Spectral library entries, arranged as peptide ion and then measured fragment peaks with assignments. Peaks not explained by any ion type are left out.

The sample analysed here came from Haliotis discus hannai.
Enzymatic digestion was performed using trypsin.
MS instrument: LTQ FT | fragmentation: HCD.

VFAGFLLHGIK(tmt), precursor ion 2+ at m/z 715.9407
120.081=0.414 "F immonium"
219.149=0.180 "a2"
230.170=1.000 "intact tag"
247.144=0.126 "b2"
276.134=0.180 "internal FAG"
308.172=0.053 "internal LHG"
318.181=0.109 "b3"
347.208=0.046 "a4"
375.201=0.077 "b4"
376.275=0.736 "y1"
389.218=0.097 "internal AGFL"
423.202=0.044 "internal FAGF"
489.359=0.256 "y2"
494.275=0.067 "a5"
522.271=0.051 "b5"
546.381=0.701 "y3"
683.439=0.427 "y4"
796.523=0.136 "y5"
909.605=0.049 "y6"
Conf.: 0.99